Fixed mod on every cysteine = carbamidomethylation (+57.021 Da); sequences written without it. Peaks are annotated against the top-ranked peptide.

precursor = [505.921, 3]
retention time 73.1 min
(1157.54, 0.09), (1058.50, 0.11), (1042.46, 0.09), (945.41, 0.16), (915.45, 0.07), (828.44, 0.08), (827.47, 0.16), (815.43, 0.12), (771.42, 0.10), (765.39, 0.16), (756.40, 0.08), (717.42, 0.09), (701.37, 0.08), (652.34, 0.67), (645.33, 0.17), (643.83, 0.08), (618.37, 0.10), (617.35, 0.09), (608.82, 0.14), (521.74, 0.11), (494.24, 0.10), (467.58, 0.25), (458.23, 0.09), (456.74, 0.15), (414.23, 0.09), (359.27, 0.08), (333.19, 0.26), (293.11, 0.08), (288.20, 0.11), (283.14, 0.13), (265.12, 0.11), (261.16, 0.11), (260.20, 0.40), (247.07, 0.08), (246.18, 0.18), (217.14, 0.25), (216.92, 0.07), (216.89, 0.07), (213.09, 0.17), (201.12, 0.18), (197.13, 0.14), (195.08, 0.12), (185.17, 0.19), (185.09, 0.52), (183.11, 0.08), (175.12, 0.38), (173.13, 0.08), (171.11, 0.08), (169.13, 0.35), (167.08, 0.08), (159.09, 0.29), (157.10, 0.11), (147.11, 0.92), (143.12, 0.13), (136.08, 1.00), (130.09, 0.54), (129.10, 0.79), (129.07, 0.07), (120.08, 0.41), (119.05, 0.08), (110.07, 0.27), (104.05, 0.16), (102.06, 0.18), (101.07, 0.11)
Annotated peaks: y1 147.11, y1-H2O 129.10, y11++ 652.34, y1-NH3 130.09, a2 185.09, y12+++ 467.58, y2 246.18, imm(E) 102.06, b2 213.09, imm(M) 104.05, y10++ 608.82, b2-H2O 195.08, imm(Q) 101.07, y5 617.35, y8-NH3++ 458.23, y3 359.27, y8-NH3 915.45
Proposed sequence: DPSQRPSMEEIVK [confident, 99%]
Modifications: none
Monoisotopic mass: 1514.7399 Da
Matched intensity: 40%
Cleavages seen: 7 of 12
Residues whose order the peaks leave open: Q4-M8

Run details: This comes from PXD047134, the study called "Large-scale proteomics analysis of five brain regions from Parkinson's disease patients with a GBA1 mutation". The sample is from Homo sapiens. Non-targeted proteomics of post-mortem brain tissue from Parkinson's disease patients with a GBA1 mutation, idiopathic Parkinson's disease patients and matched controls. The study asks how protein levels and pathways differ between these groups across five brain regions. Recorded for this sample: material: brain tissue; clinical group: idiopathic Parkinson's disease. The protease here was trypsin. Peptides were fragmented with HCD and the spectra were recorded on Q Exactive HF.